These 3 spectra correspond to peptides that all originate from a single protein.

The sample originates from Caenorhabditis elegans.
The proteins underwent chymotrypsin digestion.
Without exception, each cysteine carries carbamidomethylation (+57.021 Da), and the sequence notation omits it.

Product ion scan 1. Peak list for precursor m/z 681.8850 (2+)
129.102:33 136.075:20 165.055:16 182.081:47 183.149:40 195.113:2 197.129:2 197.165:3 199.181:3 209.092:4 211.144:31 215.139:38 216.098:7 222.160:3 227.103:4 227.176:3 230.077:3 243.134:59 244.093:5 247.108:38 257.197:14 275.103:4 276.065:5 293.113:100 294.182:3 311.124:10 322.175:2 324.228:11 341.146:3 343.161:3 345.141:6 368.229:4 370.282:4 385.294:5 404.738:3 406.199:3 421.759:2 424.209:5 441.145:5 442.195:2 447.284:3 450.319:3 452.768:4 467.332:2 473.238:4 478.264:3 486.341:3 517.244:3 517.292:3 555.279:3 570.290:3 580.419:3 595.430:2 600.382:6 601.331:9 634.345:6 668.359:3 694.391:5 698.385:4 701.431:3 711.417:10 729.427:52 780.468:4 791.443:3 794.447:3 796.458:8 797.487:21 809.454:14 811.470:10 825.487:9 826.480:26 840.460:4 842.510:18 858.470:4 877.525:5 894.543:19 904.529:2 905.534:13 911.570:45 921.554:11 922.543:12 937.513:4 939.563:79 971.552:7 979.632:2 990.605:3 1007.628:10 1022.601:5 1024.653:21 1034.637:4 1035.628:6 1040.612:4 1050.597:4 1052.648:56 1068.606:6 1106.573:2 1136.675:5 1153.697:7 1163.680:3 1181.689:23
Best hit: KKKTNEPILEY [very strong, 99%]
Assignments: 182.081 is y1, 311.124 is y2, 424.209 is y3, 634.345 is y5, 1106.573 is y9, 257.197 is b2, 385.294 is b3, 486.341 is b4, 600.382 is b5, 729.427 is b6, 826.480 is b7, 939.563 is b8, 1052.648 is b9, 1181.689 is b10, 293.113 is y2-H2O, 406.199 is y3-H2O, 711.417 is b6-H2O, 809.454 is b7-NH3, 404.738 is b7-H2O++, 921.554 is b8-H2O, 922.543 is b8-NH3, 1034.637 is b9-H2O, 1035.628 is b9-NH3, 1163.680 is b10-H2O, 701.431 is a6, 911.570 is a8, 1024.653 is a9, 1153.697 is a10, 183.149 is internal PI-CO, 199.181 is internal IL-CO, 209.092 is internal EP-H2O, 211.144 is internal PI, 215.139 is internal LE-CO, 216.098 is internal TN, 227.103 is internal EP, 227.176 is internal IL, 243.134 is internal LE, 244.093 is internal NE, 324.228 is internal PIL, 341.146 is internal NEP, 345.141 is internal TNE, 442.195 is internal TNEP, 473.238 is internal KTNE, 136.075 is imm. Y

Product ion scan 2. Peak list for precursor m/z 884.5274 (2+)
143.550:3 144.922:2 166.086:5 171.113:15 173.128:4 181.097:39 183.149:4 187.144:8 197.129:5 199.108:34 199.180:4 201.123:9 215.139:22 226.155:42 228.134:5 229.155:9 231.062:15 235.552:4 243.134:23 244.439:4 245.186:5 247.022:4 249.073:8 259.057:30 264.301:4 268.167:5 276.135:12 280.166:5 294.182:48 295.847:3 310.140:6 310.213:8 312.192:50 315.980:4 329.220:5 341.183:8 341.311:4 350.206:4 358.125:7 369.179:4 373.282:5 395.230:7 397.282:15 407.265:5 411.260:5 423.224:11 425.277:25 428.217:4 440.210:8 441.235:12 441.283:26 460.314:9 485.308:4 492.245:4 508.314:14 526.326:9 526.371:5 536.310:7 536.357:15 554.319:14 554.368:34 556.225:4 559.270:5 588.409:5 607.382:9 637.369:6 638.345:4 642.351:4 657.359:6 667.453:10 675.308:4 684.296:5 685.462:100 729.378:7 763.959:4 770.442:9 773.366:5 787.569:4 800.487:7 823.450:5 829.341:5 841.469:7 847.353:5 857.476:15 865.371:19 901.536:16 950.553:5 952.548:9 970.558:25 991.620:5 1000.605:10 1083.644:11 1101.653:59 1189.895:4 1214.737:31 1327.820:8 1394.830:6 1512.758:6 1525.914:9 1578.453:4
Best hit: IEPTLITVTDPKSKLL [very strong, 99%]
Assignments: 245.186 is y2, 373.282 is y3, 460.314 is y4, 588.409 is y5, 685.462 is y6, 800.487 is y7, 901.536 is y8, 1000.605 is y9, 1101.653 is y10, 1214.737 is y11, 1327.820 is y12, 1525.914 is y14, 243.134 is b2, 441.235 is b4, 554.319 is b5, 667.453 is y6-H2O, 1083.644 is y10-H2O, 423.224 is b4-H2O, 536.310 is b5-H2O, 950.553 is b9-H2O, 215.139 is a2, 312.192 is a3, 526.326 is a5, 329.220 is internal SKL, 341.183 is internal DPK, 425.277 is internal PTLI, 428.217 is internal DPKS, 441.283 is internal PKSK, 554.368 is internal PKSKL

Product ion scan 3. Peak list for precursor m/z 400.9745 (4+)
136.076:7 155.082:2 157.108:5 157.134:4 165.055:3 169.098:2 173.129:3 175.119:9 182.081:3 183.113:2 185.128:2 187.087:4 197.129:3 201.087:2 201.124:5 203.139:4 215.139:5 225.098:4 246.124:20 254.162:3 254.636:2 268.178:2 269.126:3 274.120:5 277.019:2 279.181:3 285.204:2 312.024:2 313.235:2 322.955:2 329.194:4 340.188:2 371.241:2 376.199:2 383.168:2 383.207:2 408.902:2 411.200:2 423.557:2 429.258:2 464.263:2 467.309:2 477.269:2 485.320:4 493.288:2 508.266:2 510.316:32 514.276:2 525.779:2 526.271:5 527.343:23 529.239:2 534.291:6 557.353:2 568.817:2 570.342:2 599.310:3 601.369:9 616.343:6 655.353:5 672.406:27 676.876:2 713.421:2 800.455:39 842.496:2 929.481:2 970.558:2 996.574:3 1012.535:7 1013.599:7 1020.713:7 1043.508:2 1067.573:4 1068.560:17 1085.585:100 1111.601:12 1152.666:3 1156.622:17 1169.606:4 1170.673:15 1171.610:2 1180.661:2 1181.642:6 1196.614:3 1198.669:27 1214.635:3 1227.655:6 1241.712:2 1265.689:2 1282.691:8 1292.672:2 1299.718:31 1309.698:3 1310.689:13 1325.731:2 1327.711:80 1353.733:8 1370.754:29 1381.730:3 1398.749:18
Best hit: RKGSKERQDLEAAL [very strong, 99%]
Assignments: 203.139 is y2, 285.204 is b2, 429.258 is b4, 557.353 is b5, 279.181 is b5++, 842.496 is b7, 970.558 is b8, 1085.585 is b9, 1198.669 is b10, 1327.711 is b11, 1398.749 is b12, 185.128 is y2-H2O, 268.178 is b2-NH3, 477.269 is b8-NH3++, 1067.573 is b9-H2O, 1068.560 is b9-NH3, 534.291 is b9-H2O++, 1180.661 is b10-H2O, 1181.642 is b10-NH3, 1309.698 is b11-H2O, 1310.689 is b11-NH3, 655.353 is b11-H2O++, 1381.730 is b12-NH3, 1170.673 is a10, 1299.718 is a11, 1370.754 is a12, 529.239 is internal ERQD

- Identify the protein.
  Multifunctional fusion protein (alh-6, G5EC31).

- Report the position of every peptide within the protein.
  KKKTNEPILEY (30-40), RKGSKERQDLEAAL (41-54), IEPTLITVTDPKSKLL (429-444).

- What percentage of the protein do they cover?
  Residues covered: 41; residues in the protein: 563; coverage: 7%.